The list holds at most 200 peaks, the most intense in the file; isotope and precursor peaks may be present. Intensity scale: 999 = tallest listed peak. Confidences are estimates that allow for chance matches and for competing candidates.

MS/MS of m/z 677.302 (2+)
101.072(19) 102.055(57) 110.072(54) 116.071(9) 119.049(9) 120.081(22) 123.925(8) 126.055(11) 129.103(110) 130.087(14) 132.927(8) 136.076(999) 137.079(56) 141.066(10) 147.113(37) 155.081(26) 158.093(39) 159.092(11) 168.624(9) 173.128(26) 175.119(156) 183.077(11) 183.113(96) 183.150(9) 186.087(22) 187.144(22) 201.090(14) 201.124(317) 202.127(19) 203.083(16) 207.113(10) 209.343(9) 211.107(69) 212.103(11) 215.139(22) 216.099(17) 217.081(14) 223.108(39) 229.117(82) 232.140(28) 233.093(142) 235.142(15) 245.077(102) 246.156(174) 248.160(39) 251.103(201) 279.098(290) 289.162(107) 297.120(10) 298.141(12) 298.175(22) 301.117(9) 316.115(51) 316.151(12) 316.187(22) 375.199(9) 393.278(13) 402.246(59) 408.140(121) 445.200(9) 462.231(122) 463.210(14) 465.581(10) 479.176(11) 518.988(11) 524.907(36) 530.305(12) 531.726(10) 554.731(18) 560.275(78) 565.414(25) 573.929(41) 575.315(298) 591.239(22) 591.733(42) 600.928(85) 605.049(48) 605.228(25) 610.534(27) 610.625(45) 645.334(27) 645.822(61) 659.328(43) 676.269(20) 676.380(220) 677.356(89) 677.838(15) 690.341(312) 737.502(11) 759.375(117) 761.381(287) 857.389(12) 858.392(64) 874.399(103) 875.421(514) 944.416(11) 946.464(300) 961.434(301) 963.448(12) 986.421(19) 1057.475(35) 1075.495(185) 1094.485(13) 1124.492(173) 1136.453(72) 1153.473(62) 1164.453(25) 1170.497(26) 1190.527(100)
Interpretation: YDEANADLSEAR
How sure: confident
Close rivals: nothing close
Formula: C55H84N16O24
Theoretical neutral mass: 1352.5844 Da
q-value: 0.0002
From protein: Phospholipid-transporting ATPase (Tb04.2L9.780, Q581T0)
Protein positions: 631-642
Observed mass: 1352.589 Da
Order not shown by the fragments: none
Explained peaks:
m/z 102.055: imm E
m/z 136.076: imm Y
m/z 137.079: imm Y isotope
m/z 158.093: y1-NH3
m/z 173.128: internal LS-CO
m/z 175.119: y1
m/z 183.113: internal LS-H2O
m/z 186.087: internal AN
m/z 201.124: internal LS
m/z 202.127: internal LS isotope
m/z 217.081: internal SE
m/z 229.117: internal DL
m/z 245.077: internal DE
m/z 246.156: y2
m/z 251.103: a2
m/z 279.098: b2
m/z 298.141: internal DLS-H2O
m/z 316.115: internal DEA
m/z 316.151: internal DLS
m/z 375.199: y3
m/z 408.140: b3
m/z 445.200: y4-NH3
m/z 462.231: y4
m/z 479.176: b4
m/z 575.315: y5
m/z 690.341: y6
m/z 761.381: y7
m/z 858.392: y8-NH3
m/z 875.421: y8
m/z 946.464: y9
m/z 1075.495: y10
m/z 1190.527: y11

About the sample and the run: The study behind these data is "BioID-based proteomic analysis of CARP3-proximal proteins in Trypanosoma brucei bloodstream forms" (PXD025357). The origin of the sample is Trypanosoma brucei. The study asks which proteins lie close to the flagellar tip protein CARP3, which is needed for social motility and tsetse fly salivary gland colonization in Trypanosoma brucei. Sample conditions: material: cells; time: bloodstream form. Proteins were proteolysed with trypsin. Instrument used: Q Exactive. Fragment m/z values are singly charged equivalents where a charge could be assigned, and as recorded otherwise.